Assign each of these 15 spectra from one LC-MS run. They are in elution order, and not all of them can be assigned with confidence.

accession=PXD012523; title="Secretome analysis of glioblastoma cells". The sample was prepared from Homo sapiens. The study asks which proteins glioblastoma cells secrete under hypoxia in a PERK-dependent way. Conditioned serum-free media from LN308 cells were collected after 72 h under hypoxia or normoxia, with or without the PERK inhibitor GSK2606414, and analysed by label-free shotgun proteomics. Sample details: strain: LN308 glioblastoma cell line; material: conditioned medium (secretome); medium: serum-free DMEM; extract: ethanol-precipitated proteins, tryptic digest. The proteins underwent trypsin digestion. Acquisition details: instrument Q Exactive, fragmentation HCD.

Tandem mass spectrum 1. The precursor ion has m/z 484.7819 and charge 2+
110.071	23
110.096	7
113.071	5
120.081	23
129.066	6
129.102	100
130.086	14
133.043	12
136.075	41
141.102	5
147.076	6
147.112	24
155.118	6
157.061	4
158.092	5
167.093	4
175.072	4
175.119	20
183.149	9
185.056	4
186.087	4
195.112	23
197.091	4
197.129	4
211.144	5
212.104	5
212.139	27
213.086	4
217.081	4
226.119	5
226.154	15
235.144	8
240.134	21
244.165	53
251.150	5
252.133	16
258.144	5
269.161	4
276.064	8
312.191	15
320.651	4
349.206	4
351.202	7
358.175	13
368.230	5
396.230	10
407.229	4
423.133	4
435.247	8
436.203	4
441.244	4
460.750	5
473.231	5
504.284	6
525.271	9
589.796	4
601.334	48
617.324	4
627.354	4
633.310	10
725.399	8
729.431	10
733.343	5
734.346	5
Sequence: [+26.0157]-VNKPPYPK 75%
Explained peaks:
129.102,y1-H2O+
130.086,y1-NH3+
136.075,immonium Y
147.112,y1+
212.139,a2+
226.154,y2-H2O+
240.134,b2+
244.165,y2+
351.202,b3-NH3+
358.175,internal-PPY
368.230,b3+
407.229,y3+
504.284,y4+
601.334,y5+
725.399,b6+
729.431,y6+

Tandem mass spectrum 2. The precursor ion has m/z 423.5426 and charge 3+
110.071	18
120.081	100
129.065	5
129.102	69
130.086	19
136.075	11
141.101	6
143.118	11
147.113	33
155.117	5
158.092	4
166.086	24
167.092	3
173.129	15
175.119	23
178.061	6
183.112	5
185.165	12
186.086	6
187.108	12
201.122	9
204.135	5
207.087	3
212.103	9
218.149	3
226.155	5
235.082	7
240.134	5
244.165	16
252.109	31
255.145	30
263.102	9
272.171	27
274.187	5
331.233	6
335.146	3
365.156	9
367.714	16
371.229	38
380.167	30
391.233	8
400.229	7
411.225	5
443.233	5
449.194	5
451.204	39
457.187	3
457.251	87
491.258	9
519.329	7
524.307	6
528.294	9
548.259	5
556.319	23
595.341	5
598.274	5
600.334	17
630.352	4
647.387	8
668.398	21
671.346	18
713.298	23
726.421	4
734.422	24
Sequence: [+57.0215]-GHQAFDVGQPR 55% or GH[+57.0215]QAFDVGQPR 15%
Positional isomers that this scan does not fully resolve.
Explained peaks, assuming the first:
110.071,immonium H
120.081,immonium F
158.092,y1-NH3+
175.119,y1+
186.086,internal-GQ
252.109,b2+
255.145,y2-NH3+
263.102,internal-FD
272.171,y2+
380.167,b3+
400.229,y3+
451.204,b4+
457.251,y4+
556.319,y5+
598.274,b5+
671.346,y6+
713.298,b6+

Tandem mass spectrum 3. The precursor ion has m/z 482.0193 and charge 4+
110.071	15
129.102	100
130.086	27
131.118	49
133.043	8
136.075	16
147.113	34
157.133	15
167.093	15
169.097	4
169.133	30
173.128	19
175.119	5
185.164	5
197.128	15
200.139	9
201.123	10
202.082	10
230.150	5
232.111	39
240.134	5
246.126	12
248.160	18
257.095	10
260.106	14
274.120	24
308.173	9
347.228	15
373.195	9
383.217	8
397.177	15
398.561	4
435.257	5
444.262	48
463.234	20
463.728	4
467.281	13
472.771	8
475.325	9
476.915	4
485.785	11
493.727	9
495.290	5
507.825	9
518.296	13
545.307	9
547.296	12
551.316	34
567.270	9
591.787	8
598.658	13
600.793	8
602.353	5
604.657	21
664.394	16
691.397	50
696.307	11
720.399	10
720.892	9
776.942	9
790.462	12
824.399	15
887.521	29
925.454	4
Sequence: LC[+57.0215]VLH[+57.0215]EKTPVSEKVTK 50% or LC[+57.0215]VLHEK[+57.0215]TPVSEKVTK 15% or LC[+57.0215]VLHE[+57.0215]KTPVSEKVTK 5%
Positional isomers that this scan does not fully resolve.
Explained peaks, assuming the first:
110.071,immonium H
129.102,y1-H2O+
130.086,y1-NH3+
133.043,immonium C(cam)
147.113,y1+
169.133,internal-PV-CO
173.128,internal-VT-CO
197.128,internal-PV
201.123,internal-VT
230.150,y2-H2O+
232.111,internal-C[+57.0215]V-CO
246.126,a2+
248.160,y2+
260.106,internal-C[+57.0215]V
274.120,b2+
308.173,internal-LH[+57.0215]
347.228,y3+
373.195,b3+
435.257,y8-H2O++
444.262,y8++
475.325,y4+
485.785,y9-H2O++
518.296,y13+++
551.316,y14+++
567.270,internal-C[+57.0215]VLH[+57.0215]
604.657,y15+++
691.397,y6+
720.399,y12++
776.942,y13++
790.462,y7+
887.521,y8+

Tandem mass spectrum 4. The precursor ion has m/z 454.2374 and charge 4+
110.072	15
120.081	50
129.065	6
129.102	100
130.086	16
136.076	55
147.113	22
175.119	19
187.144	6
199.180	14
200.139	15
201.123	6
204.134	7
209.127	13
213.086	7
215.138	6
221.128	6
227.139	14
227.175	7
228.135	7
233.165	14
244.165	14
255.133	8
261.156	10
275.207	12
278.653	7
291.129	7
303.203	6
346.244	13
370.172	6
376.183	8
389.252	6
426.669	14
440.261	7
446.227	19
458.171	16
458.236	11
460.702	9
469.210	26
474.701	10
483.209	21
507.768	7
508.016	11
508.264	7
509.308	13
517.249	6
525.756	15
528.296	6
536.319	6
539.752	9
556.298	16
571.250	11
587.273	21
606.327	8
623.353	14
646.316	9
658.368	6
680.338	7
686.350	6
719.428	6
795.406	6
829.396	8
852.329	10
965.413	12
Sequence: C[+39.9949]KAEHDQLLLNYAKK 65%
Explained peaks:
110.072,immonium H
129.102,y1-H2O+
130.086,y1-NH3+
136.076,immonium Y
147.113,y1+
275.207,y2+
346.244,y3+
426.669,b7++
474.701,b8-NH3++
483.209,b8++
509.308,y4+
539.752,b9++
606.327,y5-NH3+
623.353,y5+
852.329,b7+
965.413,b8+

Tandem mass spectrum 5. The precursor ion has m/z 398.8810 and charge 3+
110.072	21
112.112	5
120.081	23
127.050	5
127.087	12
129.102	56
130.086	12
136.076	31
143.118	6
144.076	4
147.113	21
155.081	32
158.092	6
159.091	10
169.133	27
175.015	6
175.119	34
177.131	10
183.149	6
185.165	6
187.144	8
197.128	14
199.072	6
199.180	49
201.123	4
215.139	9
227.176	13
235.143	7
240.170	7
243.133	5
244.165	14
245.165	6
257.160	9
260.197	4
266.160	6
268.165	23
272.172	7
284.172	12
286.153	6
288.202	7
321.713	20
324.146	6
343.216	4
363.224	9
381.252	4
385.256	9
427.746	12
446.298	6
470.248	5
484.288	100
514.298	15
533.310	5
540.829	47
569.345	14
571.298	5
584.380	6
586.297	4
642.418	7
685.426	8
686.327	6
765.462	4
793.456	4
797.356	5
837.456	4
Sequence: [+26.0157]-AGIIQDTWHK 85%
PTMs: an acetaldehyde adduct on the N-terminus | Protein match: Ribosome-binding protein 1 (RRBP1, Q9P2E9) | Protein positions: 678-687 | Organism: Homo sapiens | Order not fixed by the main ion series: A1-G2
Explained peaks:
110.072,immonium H
127.087,a2+
129.102,y1-H2O+
130.086,y1-NH3+
147.113,y1+
155.081,b2+
159.091,immonium W
240.170,a3+
266.160,y2-H2O+
268.165,b3+
284.172,y2+
286.153,y4++
381.252,b4+
470.248,y3+
571.298,y4+
686.327,y5+
797.356,y6-NH3+

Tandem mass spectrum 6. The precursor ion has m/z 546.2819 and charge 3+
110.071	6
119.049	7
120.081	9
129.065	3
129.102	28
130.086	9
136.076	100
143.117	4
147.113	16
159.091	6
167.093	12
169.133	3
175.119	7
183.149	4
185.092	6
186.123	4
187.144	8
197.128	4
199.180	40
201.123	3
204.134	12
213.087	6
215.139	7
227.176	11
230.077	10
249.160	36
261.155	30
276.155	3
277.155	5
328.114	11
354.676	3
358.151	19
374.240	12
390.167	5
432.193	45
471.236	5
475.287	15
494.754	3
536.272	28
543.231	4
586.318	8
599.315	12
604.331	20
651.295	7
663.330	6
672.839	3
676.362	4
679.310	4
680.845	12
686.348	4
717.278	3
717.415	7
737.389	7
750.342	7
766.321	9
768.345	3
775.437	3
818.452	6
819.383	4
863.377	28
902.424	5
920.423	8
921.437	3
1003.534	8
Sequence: YLYH[+57.0215]GQTLETLGGK 75%
Explained peaks:
110.071,immonium H
129.102,y1-H2O+
130.086,y1-NH3+
136.076,immonium Y
147.113,y1+
186.123,y2-H2O+
187.144,internal-TL-CO
197.128,internal-TL-H2O
204.134,y2+
215.139,internal-TL
249.160,a2+
261.155,y3+
277.155,b2+
358.151,internal-YH[+57.0215]
374.240,y4+
471.236,internal-LYH[+57.0215]
475.287,y5+
543.231,internal-YH[+57.0215]GQ
586.318,y6-H2O+
599.315,y11++
604.331,y6+
680.845,y12++
717.415,y7+
737.389,y13++
819.383,b6+
902.424,b7-H2O+
920.423,b7+
1003.534,y10+

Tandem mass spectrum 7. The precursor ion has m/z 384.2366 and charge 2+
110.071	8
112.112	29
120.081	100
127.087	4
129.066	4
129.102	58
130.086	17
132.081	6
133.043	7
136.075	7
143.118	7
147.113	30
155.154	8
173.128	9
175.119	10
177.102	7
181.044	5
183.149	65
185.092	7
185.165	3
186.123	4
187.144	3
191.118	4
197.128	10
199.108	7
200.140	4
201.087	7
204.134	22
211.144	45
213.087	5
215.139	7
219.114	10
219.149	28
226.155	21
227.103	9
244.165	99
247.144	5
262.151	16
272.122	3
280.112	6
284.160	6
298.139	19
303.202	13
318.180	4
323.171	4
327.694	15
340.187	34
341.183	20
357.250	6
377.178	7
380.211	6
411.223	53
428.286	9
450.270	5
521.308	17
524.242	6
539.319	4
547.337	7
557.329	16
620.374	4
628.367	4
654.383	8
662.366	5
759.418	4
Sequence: [+26.0157]-LAEALPK 90%
PTMs: an acetaldehyde adduct on the N-terminus | Protein match: Transcription factor BTF3 (BTF3, P20290) | Protein positions: 165-171 | Organism: Homo sapiens | Order not fixed by the main ion series: none
Explained peaks:
112.112,a1+
129.102,y1-H2O+
130.086,y1-NH3+
147.113,y1+
183.149,a2+
201.087,internal-AE
211.144,b2+
226.155,y2-H2O+
244.165,y2+
272.122,internal-AEA
340.187,b3+
357.250,y3+
411.223,b4+
428.286,y4+
539.319,y5-H2O+
557.329,y5+
628.367,y6+

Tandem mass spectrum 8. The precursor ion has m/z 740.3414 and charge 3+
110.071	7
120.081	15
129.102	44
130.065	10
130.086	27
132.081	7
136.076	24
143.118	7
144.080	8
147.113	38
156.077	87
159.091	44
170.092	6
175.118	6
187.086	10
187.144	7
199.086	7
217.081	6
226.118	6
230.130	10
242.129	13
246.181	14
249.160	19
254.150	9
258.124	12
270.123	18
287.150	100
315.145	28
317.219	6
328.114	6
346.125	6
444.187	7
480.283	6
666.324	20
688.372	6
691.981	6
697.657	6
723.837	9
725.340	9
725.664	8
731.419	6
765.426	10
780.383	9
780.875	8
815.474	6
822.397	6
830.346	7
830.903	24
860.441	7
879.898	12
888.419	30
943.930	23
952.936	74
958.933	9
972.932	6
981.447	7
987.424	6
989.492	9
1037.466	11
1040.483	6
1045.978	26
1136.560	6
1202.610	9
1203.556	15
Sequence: [+57.0215]-AWEDTLDKYC[+57.0215]DREYAVK 85%
PTMs: carbamidomethylation on the N-terminus and carbamidomethylation on C10 | Protein match: Extracellular matrix protein 1 (ECM1, Q16610) | Protein positions: 361-377 | Organism: Homo sapiens | Order not fixed by the main ion series: C10-D11, R12-E13
Explained peaks:
129.102,y1-H2O+
130.086,y1-NH3+
136.076,immonium Y
147.113,y1+
159.091,immonium W
217.081,internal-DT
246.181,y2+
287.150,a2+
315.145,b2+
317.219,y3+
328.114,internal-EDT-H2O
346.125,internal-EDT
444.187,b3+
480.283,y4+
666.324,y10++
697.657,y16+++
723.837,y11++
765.426,y6+
780.383,y12++
822.397,y13-NH3++
830.903,y13++
879.898,y14-NH3++
888.419,y14++
943.930,y15-H2O++
952.936,y15++
987.424,b15++
1037.466,y16-NH3++
1040.483,y8+
1045.978,y16++
1203.556,y9+

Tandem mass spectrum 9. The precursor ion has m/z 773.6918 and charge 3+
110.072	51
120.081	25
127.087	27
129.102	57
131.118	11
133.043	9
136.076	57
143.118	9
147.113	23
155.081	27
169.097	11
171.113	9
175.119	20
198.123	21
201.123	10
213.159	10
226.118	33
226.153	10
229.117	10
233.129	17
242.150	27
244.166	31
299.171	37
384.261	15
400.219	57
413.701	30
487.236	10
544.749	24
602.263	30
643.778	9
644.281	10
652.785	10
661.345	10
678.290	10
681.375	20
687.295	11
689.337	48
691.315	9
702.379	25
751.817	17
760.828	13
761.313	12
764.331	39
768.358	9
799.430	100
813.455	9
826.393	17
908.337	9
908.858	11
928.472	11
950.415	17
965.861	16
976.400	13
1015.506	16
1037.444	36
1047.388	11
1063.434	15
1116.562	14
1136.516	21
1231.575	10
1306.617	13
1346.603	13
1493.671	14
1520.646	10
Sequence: [+57.0215]-NRDFVHFDDTSEPPTETVR 40% or NRD[+57.0215]FVHFDDTSEPPTETVR 10%
Positional isomers that this scan does not fully resolve.
Explained peaks, assuming the first:
110.072,immonium H
120.081,immonium F
175.119,y1+
201.123,internal-TV
400.219,y7++
413.701,b6++
487.236,b7++
544.749,b8++
602.263,b9++
643.778,b10-H2O++
644.281,b10-H2O++ 13C
652.785,b10++
661.345,a5+
687.295,b11-H2O++
689.337,b5+
702.379,y6+
751.817,b12-H2O++
760.828,b12++
799.430,y7+
826.393,b6+
928.472,y8+
1015.506,y9+
1116.562,y10+
1231.575,y11+
1346.603,y12+
1493.671,y13+
1520.646,b12+

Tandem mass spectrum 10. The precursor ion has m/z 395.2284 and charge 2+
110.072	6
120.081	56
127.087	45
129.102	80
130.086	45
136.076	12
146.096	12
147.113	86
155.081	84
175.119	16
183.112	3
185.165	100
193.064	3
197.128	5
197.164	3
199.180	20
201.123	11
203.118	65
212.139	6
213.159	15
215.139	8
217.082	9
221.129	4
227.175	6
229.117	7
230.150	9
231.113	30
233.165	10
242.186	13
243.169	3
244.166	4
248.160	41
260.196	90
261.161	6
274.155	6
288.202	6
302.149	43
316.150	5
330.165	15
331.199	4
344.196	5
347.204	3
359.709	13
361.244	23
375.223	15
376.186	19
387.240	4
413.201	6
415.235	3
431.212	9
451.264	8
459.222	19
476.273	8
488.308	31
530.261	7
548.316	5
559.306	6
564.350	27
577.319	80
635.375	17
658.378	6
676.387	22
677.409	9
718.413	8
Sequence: no peptide assigned

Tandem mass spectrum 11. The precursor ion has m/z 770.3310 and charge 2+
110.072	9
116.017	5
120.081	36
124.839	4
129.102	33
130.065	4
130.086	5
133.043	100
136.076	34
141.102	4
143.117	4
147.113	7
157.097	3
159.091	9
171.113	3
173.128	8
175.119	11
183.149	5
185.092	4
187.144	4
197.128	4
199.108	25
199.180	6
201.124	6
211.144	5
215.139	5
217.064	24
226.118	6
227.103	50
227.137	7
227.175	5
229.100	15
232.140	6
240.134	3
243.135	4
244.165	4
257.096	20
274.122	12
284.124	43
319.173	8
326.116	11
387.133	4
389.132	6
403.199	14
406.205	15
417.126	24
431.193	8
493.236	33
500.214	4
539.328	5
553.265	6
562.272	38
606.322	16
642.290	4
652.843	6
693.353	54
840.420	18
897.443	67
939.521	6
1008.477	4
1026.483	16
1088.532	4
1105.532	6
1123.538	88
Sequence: C[+39.9949]LC[+57.0215]PEGFSLSSSGR 75%
Explained peaks:
116.017,a1+
120.081,immonium F
133.043,immonium C(cam)
173.128,internal-SL-CO
175.119,y1+
199.108,internal-PE-CO
201.124,internal-SL
227.103,internal-PE
229.100,a2+
232.140,y2+
257.096,b2+
274.122,internal-LC[+57.0215]
284.124,internal-PEG
319.173,y3+
387.133,internal-C[+57.0215]PE
389.132,a3+
406.205,y4+
417.126,b3+
431.193,internal-PEGF
493.236,y5+
500.214,internal-LC[+57.0215]PE
553.265,y11-H2O++
562.272,y11++
606.322,y6+
642.290,y12++
693.353,y7+
840.420,y8+
897.443,y9+
1008.477,y10-H2O+
1026.483,y10+
1105.532,y11-H2O+
1123.538,y11+

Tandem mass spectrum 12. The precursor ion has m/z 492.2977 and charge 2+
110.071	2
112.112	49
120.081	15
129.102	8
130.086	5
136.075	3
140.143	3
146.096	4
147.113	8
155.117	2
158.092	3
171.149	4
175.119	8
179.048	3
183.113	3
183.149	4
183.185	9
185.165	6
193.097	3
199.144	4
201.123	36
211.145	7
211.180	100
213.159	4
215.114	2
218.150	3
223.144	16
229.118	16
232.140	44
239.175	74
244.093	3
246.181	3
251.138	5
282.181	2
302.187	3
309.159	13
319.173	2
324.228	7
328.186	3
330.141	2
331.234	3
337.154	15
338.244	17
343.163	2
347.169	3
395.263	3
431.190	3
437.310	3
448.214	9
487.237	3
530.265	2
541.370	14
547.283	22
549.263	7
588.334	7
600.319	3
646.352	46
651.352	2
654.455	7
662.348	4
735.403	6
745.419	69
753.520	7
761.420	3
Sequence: [+26.0157]-VLVVVTDGR 85%
PTMs: an acetaldehyde adduct on the N-terminus | Protein match: Collagen alpha-1(XII) chain (COL12A1, Q99715) | Protein positions: 2428-2436 | Organism: Homo sapiens | Order not fixed by the main ion series: V1-L2
Explained peaks:
158.092,y1-NH3+
171.149,internal-VV-CO
175.119,y1+
183.113,internal-VT-H2O
185.165,internal-LV-CO
199.144,internal-VV
201.123,internal-VT
211.180,a2+
213.159,internal-LV
215.114,y2-NH3+
232.140,y2+
239.175,b2+
330.141,y3-NH3+
338.244,b3+
347.169,y3+
431.190,y4-NH3+
437.310,b4+
448.214,y4+
547.283,y5+
646.352,y6+
745.419,y7+

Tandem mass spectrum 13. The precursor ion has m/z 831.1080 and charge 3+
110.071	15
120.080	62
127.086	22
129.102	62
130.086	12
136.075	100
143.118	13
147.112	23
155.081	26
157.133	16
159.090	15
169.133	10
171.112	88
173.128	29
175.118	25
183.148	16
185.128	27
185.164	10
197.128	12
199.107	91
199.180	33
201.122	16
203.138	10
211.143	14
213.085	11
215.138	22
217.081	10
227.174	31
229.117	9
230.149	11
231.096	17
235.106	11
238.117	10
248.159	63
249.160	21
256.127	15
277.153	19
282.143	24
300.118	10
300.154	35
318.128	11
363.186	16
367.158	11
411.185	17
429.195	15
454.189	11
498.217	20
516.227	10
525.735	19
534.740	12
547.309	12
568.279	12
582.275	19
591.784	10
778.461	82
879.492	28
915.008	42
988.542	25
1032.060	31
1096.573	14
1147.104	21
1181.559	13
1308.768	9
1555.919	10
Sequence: [+26.0157]-TATESFASDPILYRPVAVALDTK 80%
Explained peaks:
120.080,immonium F
129.102,y1-H2O+
130.086,y1-NH3+
136.075,immonium Y
147.112,y1+
157.133,internal-AL-CO
169.133,internal-PV-CO
171.112,a2+
183.148,internal-PI-CO
185.128,internal-AL
197.128,internal-PV
199.107,b2+
199.180,internal-IL-CO
201.122,internal-LD-CO
211.143,internal-PI
213.085,internal-DP
217.081,internal-ES
227.174,internal-IL
229.117,internal-LD
230.149,y2-H2O+
231.096,internal-TE
235.106,internal-SF
248.159,y2+
249.160,internal-LY-CO
277.153,internal-LY
282.143,b3-H2O+
300.118,internal-SDP
300.154,b3+
318.128,internal-TES
363.186,y3+
411.185,b4-H2O+
429.195,b4+
498.217,b5-H2O+
516.227,b5+
547.309,y5+
778.461,y14++
879.492,y16++
915.008,y17++
988.542,y18++
1032.060,y19++
1096.573,y20++
1147.104,y21++
1555.919,y14+

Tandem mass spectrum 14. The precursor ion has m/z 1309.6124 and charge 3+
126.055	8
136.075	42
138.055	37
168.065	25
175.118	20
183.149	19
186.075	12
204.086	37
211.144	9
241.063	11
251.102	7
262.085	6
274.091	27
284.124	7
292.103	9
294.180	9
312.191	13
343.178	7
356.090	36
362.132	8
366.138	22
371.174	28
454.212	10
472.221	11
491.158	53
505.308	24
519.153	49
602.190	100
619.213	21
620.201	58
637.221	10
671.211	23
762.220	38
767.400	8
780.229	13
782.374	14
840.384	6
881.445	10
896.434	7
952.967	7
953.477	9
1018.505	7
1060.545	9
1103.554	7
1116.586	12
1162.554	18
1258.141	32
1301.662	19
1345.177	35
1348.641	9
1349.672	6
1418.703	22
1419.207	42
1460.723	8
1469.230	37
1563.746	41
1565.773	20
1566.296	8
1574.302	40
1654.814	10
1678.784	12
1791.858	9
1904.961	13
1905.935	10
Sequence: C[+39.9949]PDYTC[+57.0215]PITFSSPADITILLDGSASVGSHNFDTTKR 75%
Explained peaks:
136.075,immonium Y
175.118,y1+
183.149,internal-PI-CO
211.144,internal-PI
241.063,b2+
262.085,internal-TC[+57.0215]
284.124,internal-PAD
294.180,internal-PIT-H2O
312.191,internal-PIT
356.090,b3+
371.174,internal-C[+57.0215]PI
472.221,internal-TC[+57.0215]PI
491.158,a4+
505.308,y4+
519.153,b4+
602.190,b5-H2O+
620.201,b5+
762.220,b6-H2O+
767.400,y6+
780.229,b6+
782.374,y15++
881.445,y7+
896.434,y17++
952.967,y18++
953.477,y18++ 13C
1018.505,y8+
1116.586,y21++
1162.554,y10+
1258.141,y24++
1301.662,y25++
1345.177,y26++
1418.703,y27++
1419.207,y27++ 13C
1460.723,y28-NH3++
1469.230,y28++
1563.746,y15+
1565.773,y30-NH3++
1574.302,y30++
1678.784,y16+
1791.858,y17+

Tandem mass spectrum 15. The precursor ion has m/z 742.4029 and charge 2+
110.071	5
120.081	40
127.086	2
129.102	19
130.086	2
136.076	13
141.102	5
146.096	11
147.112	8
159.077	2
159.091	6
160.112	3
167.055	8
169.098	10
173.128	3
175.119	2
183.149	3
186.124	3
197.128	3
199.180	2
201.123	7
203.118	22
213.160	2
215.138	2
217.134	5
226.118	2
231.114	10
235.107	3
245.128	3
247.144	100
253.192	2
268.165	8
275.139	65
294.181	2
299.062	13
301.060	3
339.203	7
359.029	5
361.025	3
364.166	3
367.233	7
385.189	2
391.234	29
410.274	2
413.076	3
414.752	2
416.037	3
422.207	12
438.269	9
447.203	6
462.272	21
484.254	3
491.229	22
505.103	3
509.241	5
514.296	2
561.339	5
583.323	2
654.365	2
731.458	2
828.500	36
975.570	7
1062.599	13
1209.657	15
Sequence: [+26.0157]-TFFSFPAVVAPFK 85%
PTMs: an acetaldehyde adduct on the N-terminus | Protein match: Glycine--tRNA ligase (GARS1, P41250) | Protein positions: 603-615 | Organism: Homo sapiens | Order not fixed by the main ion series: T1-F2, P6-V8
Explained peaks:
120.081,immonium F
129.102,y1-H2O+
130.086,y1-NH3+
141.102,internal-PA-CO
147.112,y1+
169.098,internal-PA
217.134,internal-FP-CO
235.107,internal-FS
245.128,internal-FP
247.144,a2+
268.165,internal-PAV
275.139,b2+
294.181,y2+
367.233,internal-PAVV
391.234,y3+
414.752,y8++
422.207,b3+
438.269,internal-PAVVA
462.272,y4+
491.229,b4-H2O+
509.241,b4+
561.339,y5+
828.500,y8+
975.570,y9+
1062.599,y10+
1209.657,y11+